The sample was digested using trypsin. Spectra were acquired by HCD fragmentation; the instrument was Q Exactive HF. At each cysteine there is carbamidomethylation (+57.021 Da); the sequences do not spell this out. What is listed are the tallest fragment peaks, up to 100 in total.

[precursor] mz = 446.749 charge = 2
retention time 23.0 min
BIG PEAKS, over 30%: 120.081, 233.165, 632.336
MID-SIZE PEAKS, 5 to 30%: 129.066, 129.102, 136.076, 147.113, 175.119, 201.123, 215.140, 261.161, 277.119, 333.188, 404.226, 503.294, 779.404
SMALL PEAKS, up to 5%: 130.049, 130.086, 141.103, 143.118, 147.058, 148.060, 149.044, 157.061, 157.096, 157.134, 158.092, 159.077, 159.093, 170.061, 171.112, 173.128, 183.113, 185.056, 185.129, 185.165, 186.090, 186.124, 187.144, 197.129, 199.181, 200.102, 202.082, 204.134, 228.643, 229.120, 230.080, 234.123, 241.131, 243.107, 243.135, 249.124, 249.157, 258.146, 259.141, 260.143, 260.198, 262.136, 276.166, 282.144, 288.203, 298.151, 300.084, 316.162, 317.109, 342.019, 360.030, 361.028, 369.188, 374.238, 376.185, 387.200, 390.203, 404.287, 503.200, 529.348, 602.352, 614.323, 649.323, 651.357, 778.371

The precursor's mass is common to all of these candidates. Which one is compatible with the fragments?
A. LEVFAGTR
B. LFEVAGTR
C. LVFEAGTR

Answer B: LFEVAGTR.

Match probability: 99%
Fragment assignments: imm F 120.081, int AG 129.066, int VA-CO 143.118, y1-NH3 158.092, int GT 159.077, int VA 171.112, y1 175.119, int EV-CO 201.123, int EV 229.120, a2 233.165, int FE-CO 249.124, y2-NH3 259.141, b2 261.161, y2 276.166, int FE 277.119, y3-NH3 316.162, y3 333.188, int FEV 376.185, y4-NH3 387.200, b3 390.203, y4 404.226, y5 503.294, y6-H2O 614.323, y6 632.336, y7 779.404